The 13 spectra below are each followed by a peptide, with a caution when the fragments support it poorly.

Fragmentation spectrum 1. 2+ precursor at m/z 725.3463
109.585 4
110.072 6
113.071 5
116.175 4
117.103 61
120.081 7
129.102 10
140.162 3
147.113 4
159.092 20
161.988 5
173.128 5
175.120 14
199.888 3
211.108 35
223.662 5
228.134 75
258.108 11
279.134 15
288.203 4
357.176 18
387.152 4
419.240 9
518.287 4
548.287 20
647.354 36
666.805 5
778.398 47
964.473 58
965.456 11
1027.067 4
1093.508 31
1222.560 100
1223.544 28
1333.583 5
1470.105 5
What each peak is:
mz,ion
175.120,y1 +R
288.203,y2 +L
419.240,y3 +M
548.287,y4 +E
647.354,y5 +V
778.398,y6 +M
964.473,y7 +W
1093.508,y8 +E
1222.560,y9 +E
228.134,b2 +VQ
357.176,b3 +E
1333.583,y10-NH3
666.805,y10-H2O++
211.108,b2-NH3
258.108,internal QE
387.152,internal QEE
159.092,imm. W
Peptide call: VQEEWMVEMLR
Posterior probability: 99%
Intensity explained: 72%; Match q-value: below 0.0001; From protein: Anhydromevalonate phosphate decarboxylase (NVIE_013060, A0A060HPR1)

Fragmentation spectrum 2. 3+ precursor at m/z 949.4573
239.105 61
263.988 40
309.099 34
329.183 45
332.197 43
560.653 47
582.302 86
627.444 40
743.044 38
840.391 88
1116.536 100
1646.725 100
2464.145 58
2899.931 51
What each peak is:
mz,ion
582.302,y4
840.391,y6 +EE
1116.536,y8 +YI
332.197,internal IAF
Peptide call: SQDIEAIAFILPDGEMYIEEPFYR
Posterior probability: 60%
Other contenders: none of these, probability 40%

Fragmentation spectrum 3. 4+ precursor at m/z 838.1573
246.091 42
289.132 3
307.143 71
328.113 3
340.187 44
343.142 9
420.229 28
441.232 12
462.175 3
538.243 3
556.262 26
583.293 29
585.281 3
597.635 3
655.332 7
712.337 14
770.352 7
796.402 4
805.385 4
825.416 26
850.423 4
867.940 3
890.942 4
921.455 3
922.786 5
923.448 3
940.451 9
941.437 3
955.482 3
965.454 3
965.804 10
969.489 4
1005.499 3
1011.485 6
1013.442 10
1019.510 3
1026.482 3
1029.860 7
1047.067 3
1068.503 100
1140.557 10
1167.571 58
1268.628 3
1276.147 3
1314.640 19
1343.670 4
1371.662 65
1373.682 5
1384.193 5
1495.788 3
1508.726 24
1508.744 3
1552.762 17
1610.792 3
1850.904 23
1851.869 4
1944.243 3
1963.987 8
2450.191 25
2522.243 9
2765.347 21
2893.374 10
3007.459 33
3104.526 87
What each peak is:
mz,ion
307.143,y2 +C[+57.0215]K
420.229,y3 +L
583.293,y4 +Y
712.337,y5 +E
825.416,y6 +L
940.451,y7 +D
1011.485,y8 +A
1068.503,y9 +G
1167.571,y10 +V
1314.640,y11 +F
1371.662,y12 +G
1508.726,y13 +H
805.385,y14++ +T
1850.904,y17 +AGI
1963.987,y18 +I
655.332,y18+++
2450.191,y22
850.423,y23+++ +V
2765.347,y25 +TD
965.454,y26+++ +E
3007.459,y27 +L
3104.526,y28 +P
1552.762,y28++
246.091,b2 +NM
343.142,b3 +P
585.281,b5 +LE
921.455,b17++
1384.193,b26++
289.132,y2-H2O
340.187,internal PLE
441.232,internal PLET
556.262,internal PLETD
Peptide call: NMPLETDVDQDKIAGITHGFVGADLEYLC[+57.0215]K
Posterior probability: 99%
Intensity explained: 85%; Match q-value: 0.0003; From protein: AAA family ATPase, CDC48 subfamily protein (cdc48-6, A0A060HU21)

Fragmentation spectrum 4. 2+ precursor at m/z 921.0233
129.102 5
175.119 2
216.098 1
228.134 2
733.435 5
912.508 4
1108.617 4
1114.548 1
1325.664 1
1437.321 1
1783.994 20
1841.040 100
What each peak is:
mz,ion
175.119,y1 +R
733.435,y6
1108.617,b11
912.508,prec-NH3++
1841.040,prec
Peptide call: RLGLVSQAAPDFQAIVR
Posterior probability: 60%
Other contenders: none of these, probability 40%

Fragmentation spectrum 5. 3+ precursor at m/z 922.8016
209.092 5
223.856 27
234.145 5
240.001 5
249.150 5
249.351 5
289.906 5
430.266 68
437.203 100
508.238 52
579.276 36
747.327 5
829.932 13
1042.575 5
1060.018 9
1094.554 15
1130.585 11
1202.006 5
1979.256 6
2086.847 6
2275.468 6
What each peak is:
mz,ion
234.145,y2 +SK
430.266,y4 +PV
829.932,y15++
1094.554,y20++
209.092,b2 +[-17.0265]-QP
437.203,b4 +LD
508.238,b5 +A
579.276,b6 +A
747.327,b8-H2O
Peptide call: [-17.0265]-QPLDAAADVIMPDRGHLDNNPIPVSK
Posterior probability: 90%
Intensity explained: 76%; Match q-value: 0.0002; From protein: Putative iron-containing alcohol dehydrogenase (NVIE_027580, A0A060HPH1)

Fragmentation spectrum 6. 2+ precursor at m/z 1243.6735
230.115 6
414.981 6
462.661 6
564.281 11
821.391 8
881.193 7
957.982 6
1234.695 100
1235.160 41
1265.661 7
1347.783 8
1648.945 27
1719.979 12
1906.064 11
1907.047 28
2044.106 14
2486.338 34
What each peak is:
mz,ion
1234.695,y12
1347.783,y13 +L
1648.945,y16 +STL
1719.979,y17 +A
1906.064,y19 +GE
230.115,b2 +QT
564.281,b5-NH3
821.391,b8-NH3
1235.160,prec-NH3++
2486.338,prec
Peptide call: QTTIHGEASTLLPFIYAALAAAAR
Posterior probability: 90%
Intensity explained: 78%; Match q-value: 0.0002; From protein: Deoxyhypusine synthase (dys2, A0A060HJS1)

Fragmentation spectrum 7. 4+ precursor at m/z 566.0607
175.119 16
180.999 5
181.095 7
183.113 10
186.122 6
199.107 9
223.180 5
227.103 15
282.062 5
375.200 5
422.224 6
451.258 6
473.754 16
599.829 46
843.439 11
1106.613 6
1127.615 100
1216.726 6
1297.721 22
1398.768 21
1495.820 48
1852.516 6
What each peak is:
mz,ion
175.119,y1 +R
1127.615,y10
599.829,y11++ +A
1297.721,y12 +V
1398.768,y13 +T
1495.820,y14 +P
473.754,b9-H2O++
181.095,internal PT-H2O
186.122,internal GK
199.107,internal PT
227.103,internal PE
Peptide call: EGKKPEPPTVAPEIAGELSRR
Posterior probability: 90%
Intensity explained: 81%; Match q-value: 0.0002; From protein: Phosphoribosylaminoimidazole-succinocarboxamide synthase (purC, A0A060HH76)

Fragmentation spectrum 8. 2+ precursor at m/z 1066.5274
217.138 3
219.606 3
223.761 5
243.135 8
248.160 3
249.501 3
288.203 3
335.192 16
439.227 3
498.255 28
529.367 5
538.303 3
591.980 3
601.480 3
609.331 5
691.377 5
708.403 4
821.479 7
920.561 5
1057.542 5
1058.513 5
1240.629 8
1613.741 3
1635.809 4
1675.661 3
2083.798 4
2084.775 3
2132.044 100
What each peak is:
mz,ion
248.160,y2 +TK
335.192,y3 +S
498.255,y4 +Y
1240.629,y10
217.138,a2
1057.542,prec-H2O++
2132.044,prec
Peptide call: LMGEAFKDMRNEVIYSTK
Posterior probability: 60%
Other contenders: none of these, probability 40%

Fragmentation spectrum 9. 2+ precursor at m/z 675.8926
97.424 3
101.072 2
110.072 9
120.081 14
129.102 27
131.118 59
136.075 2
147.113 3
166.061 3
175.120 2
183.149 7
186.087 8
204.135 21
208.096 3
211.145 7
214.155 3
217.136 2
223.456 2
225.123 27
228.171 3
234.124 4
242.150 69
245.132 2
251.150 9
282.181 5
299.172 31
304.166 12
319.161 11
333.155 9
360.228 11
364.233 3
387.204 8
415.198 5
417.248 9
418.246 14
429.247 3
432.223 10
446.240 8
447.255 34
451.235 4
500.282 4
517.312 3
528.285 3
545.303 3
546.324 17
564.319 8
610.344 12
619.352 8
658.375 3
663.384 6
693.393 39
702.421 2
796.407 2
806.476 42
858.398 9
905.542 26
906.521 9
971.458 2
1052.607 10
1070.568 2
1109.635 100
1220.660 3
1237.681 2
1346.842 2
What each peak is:
mz,ion
147.113,y1 +K
204.135,y2 +G
319.161,y3 +D
447.255,y4 +K
546.324,y5 +V
693.393,y6 +F
806.476,y7 +I
905.542,y8 +V
1052.607,y9 +F
1109.635,y10 +G
619.352,y11++ +Q
242.150,b2 +IQ
299.172,b3 +G
446.240,b4 +F
545.303,b5 +V
129.102,y1-H2O
429.247,y4-H2O
1220.660,y11-NH3
610.344,y11-H2O++
225.123,b2-NH3
528.285,b5-NH3
214.155,a2
418.246,a4
517.312,a5
186.087,internal QG
228.171,internal VK
304.166,internal GFV
333.155,internal QGF
360.228,internal FVI
417.248,internal GFVI
432.223,internal QGFV
101.072,imm. Q
120.081,imm. F
Peptide call: IQGFVIFVKDGK
Posterior probability: 99%
Intensity explained: 76%; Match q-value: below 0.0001; From protein: TRAM domain-containing protein (NVIE_003690, A0A060HGU0)

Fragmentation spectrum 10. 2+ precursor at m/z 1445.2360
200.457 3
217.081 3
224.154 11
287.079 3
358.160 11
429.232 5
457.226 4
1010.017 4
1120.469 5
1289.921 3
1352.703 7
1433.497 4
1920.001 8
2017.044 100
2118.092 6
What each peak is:
mz,ion
1352.703,y12
1920.001,y17
2017.044,y18 +P
2118.092,y19 +T
358.160,b3 +IED
457.226,b4 +V
429.232,a4
217.081,internal SE
Peptide call: IEDVVSETPPEVIEGPGYYEIIAEIK
Posterior probability: 60%
Other contenders: none of these, probability 40%

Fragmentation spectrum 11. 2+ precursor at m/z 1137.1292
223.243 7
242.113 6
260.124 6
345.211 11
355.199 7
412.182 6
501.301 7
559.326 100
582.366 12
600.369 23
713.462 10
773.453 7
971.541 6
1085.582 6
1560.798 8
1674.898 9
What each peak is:
mz,ion
559.326,y5
773.453,y7 +TI
1560.798,y14
260.124,b3 +TAS
501.301,b5 +IK
600.369,b6 +V
713.462,b7 +I
971.541,b9 +EE
242.113,b3-H2O
355.199,b4-H2O
582.366,b6-H2O
Peptide call: TASIKVIEEIMDAVTIPIMAK
Posterior probability: 90%
Intensity explained: 83%; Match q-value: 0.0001; From protein: Pyridoxal 5'-phosphate synthase subunit PdxS (pdxS, A0A060HUX4)

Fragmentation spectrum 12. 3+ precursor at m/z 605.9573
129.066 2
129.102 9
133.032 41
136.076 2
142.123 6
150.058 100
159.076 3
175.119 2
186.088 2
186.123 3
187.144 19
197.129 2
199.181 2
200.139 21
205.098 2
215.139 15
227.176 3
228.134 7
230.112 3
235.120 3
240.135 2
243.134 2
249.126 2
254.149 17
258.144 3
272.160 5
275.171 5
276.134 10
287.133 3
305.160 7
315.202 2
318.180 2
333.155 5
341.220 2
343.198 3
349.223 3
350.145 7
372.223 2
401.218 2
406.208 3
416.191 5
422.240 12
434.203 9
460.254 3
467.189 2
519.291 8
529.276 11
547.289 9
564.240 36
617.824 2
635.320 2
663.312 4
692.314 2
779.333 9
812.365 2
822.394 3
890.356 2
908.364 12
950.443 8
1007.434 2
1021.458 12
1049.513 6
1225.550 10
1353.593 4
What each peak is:
mz,ion
150.058,y1 +M
249.126,y2 +V
812.365,y7
215.139,b2 +IT
272.160,b3 +G
343.198,b4 +A
547.289,b6 +GF
197.129,b2-H2O
254.149,b3-H2O
529.276,b6-H2O
187.144,a2
315.202,a4
519.291,a6
186.088,internal GAG
230.112,internal TGA
276.134,internal AGF
287.133,internal TGAG
318.180,internal GFI
333.155,internal GAGF
350.145,internal PHD
467.189,internal HDVD
564.240,internal PHDVD
663.312,internal PHDVDV
Peptide call: ITGAGFIESQPHDVDVM
Posterior probability: 90%
Intensity explained: 53%; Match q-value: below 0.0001; From protein: Inosine-5'-monophosphate dehydrogenase (guaB, A0A060HU17)

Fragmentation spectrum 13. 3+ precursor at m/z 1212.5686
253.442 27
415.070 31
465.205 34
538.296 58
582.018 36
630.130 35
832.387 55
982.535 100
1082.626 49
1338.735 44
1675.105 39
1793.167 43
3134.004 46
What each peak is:
mz,ion
538.296,y4
982.535,y8
1338.735,y11 +QEV
465.205,b4
Peptide call: TSEFLWQEGHTVHATEEDAEQEVMSILSIYR
Posterior probability: 60%
Other contenders: none of these, probability 40%

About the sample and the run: The sample under study is from Nitrososphaera viennensis EN76. Enzyme used for proteolysis: trypsin. Spectra were acquired on Q Exactive Plus. Fragment peaks have been charge-reduced to 1+ wherever their charge could be determined.